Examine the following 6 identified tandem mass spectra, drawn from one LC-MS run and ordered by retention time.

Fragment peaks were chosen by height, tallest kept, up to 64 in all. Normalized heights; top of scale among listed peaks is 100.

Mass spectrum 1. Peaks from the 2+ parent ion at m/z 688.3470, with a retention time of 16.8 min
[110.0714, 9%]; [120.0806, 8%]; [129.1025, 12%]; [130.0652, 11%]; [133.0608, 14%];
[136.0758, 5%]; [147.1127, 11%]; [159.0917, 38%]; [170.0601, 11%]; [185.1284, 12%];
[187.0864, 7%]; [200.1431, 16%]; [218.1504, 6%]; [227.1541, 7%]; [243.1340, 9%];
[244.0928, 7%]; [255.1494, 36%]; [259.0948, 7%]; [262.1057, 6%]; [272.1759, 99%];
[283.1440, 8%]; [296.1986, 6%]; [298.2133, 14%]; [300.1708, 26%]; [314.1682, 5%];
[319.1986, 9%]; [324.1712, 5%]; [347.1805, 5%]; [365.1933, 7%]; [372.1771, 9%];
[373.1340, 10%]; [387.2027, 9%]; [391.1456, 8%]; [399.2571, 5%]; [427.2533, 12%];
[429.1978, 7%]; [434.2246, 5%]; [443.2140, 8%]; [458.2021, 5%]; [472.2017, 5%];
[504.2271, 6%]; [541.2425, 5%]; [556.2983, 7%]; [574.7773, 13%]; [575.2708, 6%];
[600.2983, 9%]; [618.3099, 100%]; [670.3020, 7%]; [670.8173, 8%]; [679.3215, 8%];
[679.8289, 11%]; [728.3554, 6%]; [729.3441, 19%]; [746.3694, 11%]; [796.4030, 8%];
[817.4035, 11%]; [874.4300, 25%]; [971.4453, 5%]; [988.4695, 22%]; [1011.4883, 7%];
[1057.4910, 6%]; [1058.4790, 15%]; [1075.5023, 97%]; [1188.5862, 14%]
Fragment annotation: 147.11 = y1, 796.40 = y6, 1011.49 = y8, 574.78 = y9^2, 365.19 = b3, 129.10 = y1-H2O, 347.18 = b3-H2O, 679.83 = parent-NH3^2, 110.07 = imm(H), 120.08 = imm(F), 136.08 = imm(Y)
Assignment: NLHNTPYQFNK (0.90)
Looks chimeric with: WLSNGAQPSDTAK, 2+, precursor 687.84. Ions: 218.15 = y2, 300.17 = b2, 319.20 = y3, 387.20 = b3, 434.22 = y4, 618.31 = y6, 746.37 = y7, 817.40 = y8, 874.43 = y9, 988.47 = y10, 1075.50 = y11, 1188.59 = y12

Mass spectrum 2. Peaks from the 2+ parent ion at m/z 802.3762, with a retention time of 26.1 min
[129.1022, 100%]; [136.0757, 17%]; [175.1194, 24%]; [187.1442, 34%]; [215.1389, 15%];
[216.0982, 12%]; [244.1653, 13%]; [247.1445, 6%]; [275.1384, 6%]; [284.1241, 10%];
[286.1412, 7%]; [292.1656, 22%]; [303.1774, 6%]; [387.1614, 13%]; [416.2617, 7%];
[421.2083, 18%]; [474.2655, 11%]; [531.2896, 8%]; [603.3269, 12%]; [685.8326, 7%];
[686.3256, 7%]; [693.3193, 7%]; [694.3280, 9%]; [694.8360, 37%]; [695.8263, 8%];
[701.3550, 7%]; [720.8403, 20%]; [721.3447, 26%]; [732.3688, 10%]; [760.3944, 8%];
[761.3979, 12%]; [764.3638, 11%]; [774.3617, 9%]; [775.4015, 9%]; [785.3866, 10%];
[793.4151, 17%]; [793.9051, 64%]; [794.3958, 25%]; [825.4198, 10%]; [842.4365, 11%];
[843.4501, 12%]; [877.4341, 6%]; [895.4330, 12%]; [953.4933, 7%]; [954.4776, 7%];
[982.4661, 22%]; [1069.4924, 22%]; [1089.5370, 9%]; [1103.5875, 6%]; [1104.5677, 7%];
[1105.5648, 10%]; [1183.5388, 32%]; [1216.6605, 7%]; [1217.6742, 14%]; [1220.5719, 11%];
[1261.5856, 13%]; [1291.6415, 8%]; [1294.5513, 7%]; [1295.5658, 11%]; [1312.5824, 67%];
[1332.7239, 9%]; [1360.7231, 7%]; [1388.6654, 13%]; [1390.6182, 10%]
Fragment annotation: 175.12 = y1, 603.33 = y4, 732.37 = y5, 895.43 = y6, 982.47 = y7, 1069.49 = y8, 1183.54 = y9, 1312.58 = y10, 720.84 = y11^2, 292.17 = b2, 421.21 = b3, 1295.57 = y10-NH3, 275.14 = b2-NH3, 136.08 = imm(Y), 721.34 = y11^2 13C
Assignment: YKENSSYEWLER (0.99)

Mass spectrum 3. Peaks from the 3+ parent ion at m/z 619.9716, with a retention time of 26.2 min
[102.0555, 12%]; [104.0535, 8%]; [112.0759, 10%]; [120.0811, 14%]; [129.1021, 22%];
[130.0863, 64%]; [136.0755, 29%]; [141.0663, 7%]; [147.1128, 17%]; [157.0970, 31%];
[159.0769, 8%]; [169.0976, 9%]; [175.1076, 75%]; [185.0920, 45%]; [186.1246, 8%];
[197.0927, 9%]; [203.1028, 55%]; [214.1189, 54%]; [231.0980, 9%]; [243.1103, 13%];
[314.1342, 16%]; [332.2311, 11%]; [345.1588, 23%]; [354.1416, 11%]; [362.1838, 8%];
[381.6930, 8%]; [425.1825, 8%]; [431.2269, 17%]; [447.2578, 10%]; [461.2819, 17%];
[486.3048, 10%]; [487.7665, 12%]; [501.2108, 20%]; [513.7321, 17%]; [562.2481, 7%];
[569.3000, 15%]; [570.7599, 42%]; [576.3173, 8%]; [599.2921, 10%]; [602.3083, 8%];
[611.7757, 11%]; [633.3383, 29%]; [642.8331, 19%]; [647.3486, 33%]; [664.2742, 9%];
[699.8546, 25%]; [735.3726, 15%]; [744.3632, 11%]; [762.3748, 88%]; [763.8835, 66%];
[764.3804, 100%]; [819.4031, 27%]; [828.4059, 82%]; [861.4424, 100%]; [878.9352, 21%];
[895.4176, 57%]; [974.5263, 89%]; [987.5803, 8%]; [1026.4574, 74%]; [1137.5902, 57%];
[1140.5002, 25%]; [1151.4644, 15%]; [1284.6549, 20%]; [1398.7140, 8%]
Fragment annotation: 147.11 = y1, 461.28 = y4, 647.35 = y6, 762.37 = y7, 381.69 = y7^2, 861.44 = y8, 431.23 = y8^2, 974.53 = y9, 487.77 = y9^2, 1137.59 = y10, 569.30 = y10^2, 1284.65 = y11, 642.83 = y11^2, 1398.71 = y12, 699.85 = y12^2, 735.37 = y13^2, 763.88 = y14^2, 828.41 = y15^2, 878.94 = y16^2, 203.10 = b2, 129.10 = y1-H2O, 130.09 = y1-NH3, 744.36 = y7-H2O, 819.40 = y15-H2O^2, 185.09 = b2-H2O, 314.13 = b3-H2O, 175.11 = a2, 141.07 = int. GT-H2O, 159.08 = int. GT, 231.10 = int. TE, 243.11 = int. GAN, 425.18 = int. NFY, 102.06 = imm(E), 120.08 = imm(F), 136.08 = imm(Y), 764.38 = y14^2 13C
Assignment: TTEGANFYLVDADRGTK (0.99)

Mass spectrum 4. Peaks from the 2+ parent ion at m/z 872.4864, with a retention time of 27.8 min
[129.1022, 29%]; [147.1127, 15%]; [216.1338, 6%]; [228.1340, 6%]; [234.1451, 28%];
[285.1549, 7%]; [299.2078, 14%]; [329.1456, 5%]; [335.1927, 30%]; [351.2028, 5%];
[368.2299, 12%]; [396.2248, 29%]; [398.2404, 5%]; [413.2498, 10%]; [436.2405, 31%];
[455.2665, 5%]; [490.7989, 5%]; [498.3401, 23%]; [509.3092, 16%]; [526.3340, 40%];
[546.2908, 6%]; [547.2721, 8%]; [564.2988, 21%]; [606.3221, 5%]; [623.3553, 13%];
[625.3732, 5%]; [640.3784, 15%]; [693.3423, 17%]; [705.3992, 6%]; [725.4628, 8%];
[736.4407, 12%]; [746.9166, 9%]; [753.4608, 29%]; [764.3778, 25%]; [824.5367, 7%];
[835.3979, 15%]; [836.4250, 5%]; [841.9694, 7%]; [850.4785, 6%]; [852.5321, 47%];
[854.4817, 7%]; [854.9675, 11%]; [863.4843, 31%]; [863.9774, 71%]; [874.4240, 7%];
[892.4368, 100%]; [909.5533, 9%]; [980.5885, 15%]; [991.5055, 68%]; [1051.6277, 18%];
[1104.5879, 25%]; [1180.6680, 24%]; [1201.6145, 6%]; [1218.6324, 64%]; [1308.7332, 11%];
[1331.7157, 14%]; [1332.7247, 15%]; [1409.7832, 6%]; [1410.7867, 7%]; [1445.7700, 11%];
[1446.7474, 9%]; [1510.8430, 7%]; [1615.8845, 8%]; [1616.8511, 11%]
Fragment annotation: 147.11 = y1, 234.15 = y2, 335.19 = y3, 436.24 = y4, 564.30 = y5, 693.34 = y6, 764.38 = y7, 892.44 = y9, 991.51 = y10, 1104.59 = y11, 1218.63 = y12, 1331.72 = y13, 1445.77 = y14, 299.21 = b3, 413.25 = b4, 526.33 = b5, 640.38 = b6, 753.46 = b7, 852.53 = b8, 909.55 = b9, 980.59 = b10, 490.80 = b10^2, 1051.63 = b11, 1180.67 = b12, 1308.73 = b13, 1409.78 = b14, 129.10 = y1-H2O, 216.13 = y2-H2O, 546.29 = y5-H2O, 547.27 = y5-NH3, 874.42 = y9-H2O, 1201.61 = y12-NH3, 396.22 = b4-NH3, 509.31 = b5-NH3, 623.36 = b6-NH3, 736.44 = b7-NH3, 746.92 = b15-H2O^2, 498.34 = a5, 725.46 = a7, 824.54 = a8, 863.48 = parent-H2O^2, 863.98 = parent-NH3^2, 228.13 = int. LN, 285.15 = int. GLN, 329.15 = int. AEQ, 398.24 = int. GLNI, 1332.72 = y13 13C, 1410.79 = b14 13C
Assignment: KGLNINLVGAAEQTTSK (0.99)

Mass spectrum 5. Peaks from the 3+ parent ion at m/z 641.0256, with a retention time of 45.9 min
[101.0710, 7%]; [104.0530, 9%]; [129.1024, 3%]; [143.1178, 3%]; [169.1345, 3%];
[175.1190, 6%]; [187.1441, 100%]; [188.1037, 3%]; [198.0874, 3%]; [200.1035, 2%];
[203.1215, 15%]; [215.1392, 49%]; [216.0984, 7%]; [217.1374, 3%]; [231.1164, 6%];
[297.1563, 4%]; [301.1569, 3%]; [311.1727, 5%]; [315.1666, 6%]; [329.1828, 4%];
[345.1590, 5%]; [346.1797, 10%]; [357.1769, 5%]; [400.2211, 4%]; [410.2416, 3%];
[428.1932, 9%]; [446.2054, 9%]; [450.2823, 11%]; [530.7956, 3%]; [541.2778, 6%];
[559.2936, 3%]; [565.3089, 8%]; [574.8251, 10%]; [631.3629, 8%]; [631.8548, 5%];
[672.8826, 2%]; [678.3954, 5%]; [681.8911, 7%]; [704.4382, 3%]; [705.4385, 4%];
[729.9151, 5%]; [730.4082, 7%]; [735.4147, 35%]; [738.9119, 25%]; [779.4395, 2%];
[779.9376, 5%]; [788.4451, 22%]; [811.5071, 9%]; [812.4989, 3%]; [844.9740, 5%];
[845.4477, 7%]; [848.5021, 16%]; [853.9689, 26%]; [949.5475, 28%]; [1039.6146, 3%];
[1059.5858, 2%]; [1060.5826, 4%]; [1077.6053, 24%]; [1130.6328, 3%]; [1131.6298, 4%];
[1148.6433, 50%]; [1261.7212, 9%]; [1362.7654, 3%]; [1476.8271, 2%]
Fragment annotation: 175.12 = y1, 450.28 = y3, 565.31 = y4, 678.40 = y5, 735.41 = y6, 848.50 = y7, 949.55 = y8, 1077.61 = y9, 1148.64 = y10, 574.83 = y10^2, 1261.72 = y11, 631.36 = y11^2, 1362.77 = y12, 681.89 = y12^2, 1476.83 = y13, 738.91 = y13^2, 788.45 = y14^2, 853.97 = y15^2, 215.14 = b2, 346.18 = b3, 559.29 = b5, 1059.59 = y9-H2O, 1060.58 = y9-NH3, 530.80 = y9-NH3^2, 1130.63 = y10-H2O, 672.88 = y12-H2O^2, 779.44 = y14-H2O^2, 779.94 = y14-NH3^2, 845.45 = y15-NH3^2, 541.28 = b5-H2O, 187.14 = a2, 188.10 = int. NT-CO, 198.09 = int. NT-H2O, 200.10 = int. AQ, 203.12 = int. MV-CO, 216.10 = int. NT, 231.12 = int. MV, 297.16 = int. VNT-H2O, 311.17 = int. NTI-H2O, 315.17 = int. VNT, 329.18 = int. NTI, 345.16 = int. MVN, 400.22 = int. NTIA, 446.21 = int. MVNT, 101.07 = imm(Q), 104.05 = imm(M)
Assignment: TLMVNTIAQTLGLDFKR (0.99)

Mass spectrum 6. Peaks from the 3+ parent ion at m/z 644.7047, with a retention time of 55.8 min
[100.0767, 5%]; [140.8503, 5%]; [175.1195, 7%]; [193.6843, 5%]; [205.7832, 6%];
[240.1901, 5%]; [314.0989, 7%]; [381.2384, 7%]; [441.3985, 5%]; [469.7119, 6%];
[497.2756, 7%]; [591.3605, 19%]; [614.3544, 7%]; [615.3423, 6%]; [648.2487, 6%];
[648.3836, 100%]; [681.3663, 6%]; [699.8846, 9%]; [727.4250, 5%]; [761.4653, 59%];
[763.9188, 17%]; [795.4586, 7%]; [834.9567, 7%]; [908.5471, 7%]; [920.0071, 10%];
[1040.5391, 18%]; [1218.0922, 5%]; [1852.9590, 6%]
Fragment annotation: 175.12 = y1, 591.36 = y5, 648.38 = y6, 761.47 = y7, 381.24 = y7^2, 614.35 = b6, 727.43 = b7, 497.28 = b5-H2O, 1040.54 = b10-H2O
Assignment: VSITNVIDESIIGGFVLR (0.90)

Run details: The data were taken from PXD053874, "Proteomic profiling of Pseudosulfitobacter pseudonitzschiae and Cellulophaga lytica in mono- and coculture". Organisms in this study: Cellulophaga lytica and Pseudosulfitobacter pseudonitzschiae. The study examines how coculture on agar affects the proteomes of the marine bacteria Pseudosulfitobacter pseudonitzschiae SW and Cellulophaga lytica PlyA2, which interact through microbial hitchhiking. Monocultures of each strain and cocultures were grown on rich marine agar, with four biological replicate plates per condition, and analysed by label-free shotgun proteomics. The sample: material: cells from agar colonies; medium: RMAR agar (1.2% agar). The digest was prepared with trypsin. Note that the data were acquired on Orbitrap Exploris 480 with HCD fragmentation.